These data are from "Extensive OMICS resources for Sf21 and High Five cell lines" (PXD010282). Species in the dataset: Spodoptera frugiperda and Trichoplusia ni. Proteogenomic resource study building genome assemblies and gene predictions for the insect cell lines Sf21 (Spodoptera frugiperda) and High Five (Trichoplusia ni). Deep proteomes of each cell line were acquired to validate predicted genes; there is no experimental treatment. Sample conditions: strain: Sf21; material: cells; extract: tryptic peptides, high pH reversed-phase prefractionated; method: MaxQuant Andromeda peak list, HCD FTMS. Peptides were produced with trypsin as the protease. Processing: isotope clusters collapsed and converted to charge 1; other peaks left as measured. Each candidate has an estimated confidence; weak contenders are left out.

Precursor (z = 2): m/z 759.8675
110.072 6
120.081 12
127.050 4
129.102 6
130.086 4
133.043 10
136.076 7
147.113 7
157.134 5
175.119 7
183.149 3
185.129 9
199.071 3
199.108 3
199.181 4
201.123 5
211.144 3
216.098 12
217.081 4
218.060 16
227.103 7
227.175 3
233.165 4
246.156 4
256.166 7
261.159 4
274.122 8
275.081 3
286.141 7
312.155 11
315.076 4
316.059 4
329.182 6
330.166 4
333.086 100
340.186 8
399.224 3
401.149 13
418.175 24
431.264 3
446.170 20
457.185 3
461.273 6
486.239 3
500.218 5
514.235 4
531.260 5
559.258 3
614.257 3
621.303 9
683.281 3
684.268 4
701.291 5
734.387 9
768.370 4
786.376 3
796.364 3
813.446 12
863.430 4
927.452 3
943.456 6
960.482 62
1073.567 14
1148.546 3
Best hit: C[Carbamidomethyl]GDILPELC[Carbamidomethyl]NSIK
Conf.: very high, 99%
PTMs: carbamidomethylation on C1 and carbamidomethylation on C9; Elemental formula: C63H107N17O22S2; Theoretical neutral mass: 1517.7218 Da; Intensity explained: 69%; Observed mass: 1517.720 Da; Order not shown by the fragments: C1-G2, N10-I12
Ions assigned: 129.102 y1-H2O, 130.086 y1-NH3, 133.043 a1, 147.113 y1, 183.149 LP-CO internal, 199.108 PE-CO internal, 199.181 IL-CO internal, 201.123 SI internal, 211.144 LP internal, 218.060 b2, 227.103 PE internal, 227.175 IL internal, 274.122 LC[Carbamidomethyl] internal, 275.081 C[Carbamidomethyl]N internal, 286.141 GDI internal, 315.076 b3-H2O, 333.086 b3, 340.186 LPE internal, 399.224 GDIL internal, 418.175 a4, 446.170 b4, 461.273 y4, 500.218 PELC[Carbamidomethyl] internal, 531.260 a5, 559.258 b5, 614.257 PELC[Carbamidomethyl]N internal, 621.303 y5, 701.291 PELC[Carbamidomethyl]NS internal, 734.387 y6, 863.430 y7, 943.456 y8-NH3, 960.482 y8, 1073.567 y9